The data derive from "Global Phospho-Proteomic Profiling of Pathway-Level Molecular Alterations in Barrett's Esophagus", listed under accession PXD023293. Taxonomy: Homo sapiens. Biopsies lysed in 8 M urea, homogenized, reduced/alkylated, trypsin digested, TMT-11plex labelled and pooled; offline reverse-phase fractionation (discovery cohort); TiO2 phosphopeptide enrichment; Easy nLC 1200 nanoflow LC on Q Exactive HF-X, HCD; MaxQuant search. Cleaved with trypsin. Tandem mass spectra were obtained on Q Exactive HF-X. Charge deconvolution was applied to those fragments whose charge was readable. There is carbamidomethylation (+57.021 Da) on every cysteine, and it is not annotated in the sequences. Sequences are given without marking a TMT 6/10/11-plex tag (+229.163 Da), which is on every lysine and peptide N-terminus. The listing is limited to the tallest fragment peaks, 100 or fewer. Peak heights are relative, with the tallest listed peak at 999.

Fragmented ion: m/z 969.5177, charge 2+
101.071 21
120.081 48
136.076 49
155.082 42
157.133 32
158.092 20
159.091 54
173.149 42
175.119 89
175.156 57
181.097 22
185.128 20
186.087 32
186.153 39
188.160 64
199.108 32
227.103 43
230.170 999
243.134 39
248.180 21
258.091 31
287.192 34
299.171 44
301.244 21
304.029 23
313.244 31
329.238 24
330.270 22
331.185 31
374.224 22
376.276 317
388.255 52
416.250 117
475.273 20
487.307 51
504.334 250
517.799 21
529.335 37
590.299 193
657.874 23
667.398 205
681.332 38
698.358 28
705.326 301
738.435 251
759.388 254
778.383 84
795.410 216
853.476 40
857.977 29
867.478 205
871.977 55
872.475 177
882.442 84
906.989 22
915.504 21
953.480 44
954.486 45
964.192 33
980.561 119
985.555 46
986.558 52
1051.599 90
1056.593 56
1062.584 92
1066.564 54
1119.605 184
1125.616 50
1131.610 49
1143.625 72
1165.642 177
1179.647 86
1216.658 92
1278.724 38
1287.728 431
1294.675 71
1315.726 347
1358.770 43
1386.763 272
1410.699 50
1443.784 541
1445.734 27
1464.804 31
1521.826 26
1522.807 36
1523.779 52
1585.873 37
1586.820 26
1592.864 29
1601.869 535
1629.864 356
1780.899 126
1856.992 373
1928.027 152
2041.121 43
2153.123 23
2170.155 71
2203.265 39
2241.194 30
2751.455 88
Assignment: WLDDLLASPPPSGGGAR (confidence 99%)
Mods: only the fixed ones
Elemental formula: C84[13C]4H137N22[15N]O26
Theoretical neutral mass: 1937.0210 Da
Precursor error: -0.1 ppm
Backbone bonds with an ion: 11 of 16
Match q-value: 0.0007
Residues the ladder does not order: P10-S12, G13-A16
Annotated peaks: tag ion = 230.170, b4 = 759.388, y9 = 795.410, b5 = 872.475, b1 = 416.250, y1 = 175.119, y13 = 1179.647, y10 = 882.442, y9-NH3 = 778.383, b8 = 1143.625, y14 = 1294.675, b7 = 1056.593, imm W = 159.091, y12 = 1066.564, b6 13C = 986.558, a1 = 388.255, b8-H2O = 1125.616, b6 = 985.555, y11 13C = 954.486, y11 = 953.480, y8-NH3 = 681.332, b2 = 529.335, y8 = 698.358, b12 = 1521.826, y1-NH3 = 158.092